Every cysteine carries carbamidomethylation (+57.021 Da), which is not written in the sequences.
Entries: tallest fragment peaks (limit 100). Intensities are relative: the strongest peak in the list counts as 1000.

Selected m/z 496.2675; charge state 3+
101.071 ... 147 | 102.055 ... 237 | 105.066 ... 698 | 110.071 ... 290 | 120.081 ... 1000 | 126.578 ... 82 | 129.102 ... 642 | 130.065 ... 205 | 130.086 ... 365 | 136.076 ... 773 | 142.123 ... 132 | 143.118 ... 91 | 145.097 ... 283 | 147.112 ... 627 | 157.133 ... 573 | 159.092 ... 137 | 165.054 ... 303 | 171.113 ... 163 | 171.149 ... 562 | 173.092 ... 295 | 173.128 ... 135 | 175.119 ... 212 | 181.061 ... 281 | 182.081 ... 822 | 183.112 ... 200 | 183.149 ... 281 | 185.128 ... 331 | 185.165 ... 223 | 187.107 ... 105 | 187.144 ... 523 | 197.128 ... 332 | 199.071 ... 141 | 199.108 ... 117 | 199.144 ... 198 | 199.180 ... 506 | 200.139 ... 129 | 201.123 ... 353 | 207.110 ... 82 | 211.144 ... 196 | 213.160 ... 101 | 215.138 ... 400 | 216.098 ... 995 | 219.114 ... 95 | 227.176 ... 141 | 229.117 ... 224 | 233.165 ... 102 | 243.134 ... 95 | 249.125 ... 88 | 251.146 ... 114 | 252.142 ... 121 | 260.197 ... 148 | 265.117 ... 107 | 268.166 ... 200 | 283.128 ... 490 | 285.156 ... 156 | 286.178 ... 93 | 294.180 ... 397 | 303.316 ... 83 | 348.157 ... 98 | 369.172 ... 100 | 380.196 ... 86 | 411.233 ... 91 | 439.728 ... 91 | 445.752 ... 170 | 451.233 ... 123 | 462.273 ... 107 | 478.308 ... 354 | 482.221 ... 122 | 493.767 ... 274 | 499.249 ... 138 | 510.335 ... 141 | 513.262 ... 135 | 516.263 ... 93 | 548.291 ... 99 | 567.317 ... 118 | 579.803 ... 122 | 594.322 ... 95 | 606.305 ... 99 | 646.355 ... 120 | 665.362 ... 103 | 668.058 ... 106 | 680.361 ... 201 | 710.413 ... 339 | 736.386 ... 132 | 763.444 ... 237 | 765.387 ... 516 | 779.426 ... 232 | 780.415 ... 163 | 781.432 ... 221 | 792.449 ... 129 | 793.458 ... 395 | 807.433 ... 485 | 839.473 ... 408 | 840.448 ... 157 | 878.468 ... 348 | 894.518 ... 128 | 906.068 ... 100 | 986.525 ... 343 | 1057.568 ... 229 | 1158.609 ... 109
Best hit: SQITAFEAEHLLK (confidence 0.99)
Mods: none
Calculated mass: 1485.7827 Da
Bonds covered: 10 of 12
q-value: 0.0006
Termini: one end was not made by the enzyme
Peak identities:
147.112 → y1 +K
260.197 → y2 +L
187.144 → y3(2+) +L
510.335 → y4 +H
710.413 → y6 +AE
839.473 → y7 +E
986.525 → y8 +F
493.767 → y8(2+)
1057.568 → y9 +A
1158.609 → y10 +T
579.803 → y10(2+)
216.098 → b2 +SQ
129.102 → y1-18
130.086 → y1-17
411.233 → y7-18(2+)
199.071 → b2-17
268.166 → internal ITA-18
286.178 → internal ITA
101.071 → immonium Q
102.055 → immonium E
110.071 → immonium H
120.081 → immonium F

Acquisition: Digestion: trypsin. MS2 fragmentation method: HCD.